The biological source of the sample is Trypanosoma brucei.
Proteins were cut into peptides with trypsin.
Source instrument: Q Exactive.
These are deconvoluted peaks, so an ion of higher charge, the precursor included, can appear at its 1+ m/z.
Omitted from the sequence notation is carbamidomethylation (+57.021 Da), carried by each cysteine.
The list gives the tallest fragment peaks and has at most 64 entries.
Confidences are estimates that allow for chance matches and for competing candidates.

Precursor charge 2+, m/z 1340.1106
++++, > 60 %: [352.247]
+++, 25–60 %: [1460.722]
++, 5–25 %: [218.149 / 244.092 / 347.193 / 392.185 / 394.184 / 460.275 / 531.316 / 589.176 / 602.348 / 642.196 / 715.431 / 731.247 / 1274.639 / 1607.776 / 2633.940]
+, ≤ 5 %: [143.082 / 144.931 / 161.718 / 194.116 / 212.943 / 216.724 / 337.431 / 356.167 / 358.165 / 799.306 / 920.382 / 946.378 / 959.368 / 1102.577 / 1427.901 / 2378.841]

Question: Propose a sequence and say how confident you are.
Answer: AAAGDDDDIDLFGEATEEELAALEAK
Match confidence: very high, 99%
Could also be: -

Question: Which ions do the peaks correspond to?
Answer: 143.08 (b2); 218.15 (y2); 244.09 (int AGD); 347.19 (y3); 460.28 (y4); 531.32 (y5); 602.35 (y6); 715.43 (y7); 731.25 (b8); 959.37 (b10); 1102.58 (y10); 1274.64 (y12); 1460.72 (y14); 1607.78 (y15)

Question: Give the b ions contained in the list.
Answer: b2, b8 and b10.